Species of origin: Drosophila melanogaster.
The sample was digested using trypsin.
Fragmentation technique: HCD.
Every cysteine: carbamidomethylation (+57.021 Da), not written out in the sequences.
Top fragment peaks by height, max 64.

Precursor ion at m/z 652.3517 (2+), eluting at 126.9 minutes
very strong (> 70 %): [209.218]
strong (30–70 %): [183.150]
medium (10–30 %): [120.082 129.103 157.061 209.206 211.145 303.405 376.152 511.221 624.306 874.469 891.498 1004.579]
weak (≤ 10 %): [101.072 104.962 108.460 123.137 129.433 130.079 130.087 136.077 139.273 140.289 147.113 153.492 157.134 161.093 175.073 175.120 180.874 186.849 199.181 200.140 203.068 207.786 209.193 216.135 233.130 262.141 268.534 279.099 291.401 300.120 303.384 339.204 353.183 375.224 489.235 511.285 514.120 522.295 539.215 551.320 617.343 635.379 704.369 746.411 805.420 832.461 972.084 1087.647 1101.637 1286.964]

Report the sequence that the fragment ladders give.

Precursor m/z = 652.3517, charge = 2+, neutral mass = 1302.689 Da.

y series read C-terminus first; origin at water plus a proton (19.018):
y1 147.113: +128.095 = K
y2 262.141: +115.028 = D
y3 375.224: +113.083 = L/I
y4 522.295: +147.071 = F
y5 635.379: +113.084 = L/I
y7 891.498: +256.119 = tentatively Q + Q
y8 1004.579: +113.081 = L/I
y9 1101.637: +97.058 = P
What remains between the final y ion and the whole peptide (MH+)? 202.06 = a gap that fits A + M, or D + S (order open)

Reading the b ions from the N-terminus, with a proton (1.007) as the start:
b2 203.068: +202.061 = a gap that fits A + M, or D + S (order open)
b3 300.120: +97.052 = P

Combined: (202.061 Da)PL(256.119 Da)LFLDK. These steps give only the mass of each gap. Any L could be I.

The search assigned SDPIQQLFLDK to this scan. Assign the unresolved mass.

- SD: calculated 202.059, observed 202.061
- QQ: calculated 256.117, observed 256.119
Total: 1302.682 Da calculated, 1302.689 Da from the precursor.

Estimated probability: 0.99
Annotation:
- 101.072: imm Q
- 120.082: imm F
- 129.103: y1-H2O
- 130.087: y1-NH3
- 147.113: y1
- 175.073: a2
- 203.068: b2
- 262.141: y2
- 300.120: b3
- 339.204: int(PIQ)
- 375.224: y3
- 522.295: y4
- 551.320: y9 2+
- 635.379: y5
- 746.411: y6-NH3
- 874.469: y7-NH3
- 891.498: y7
- 1004.579: y8
- 1101.637: y9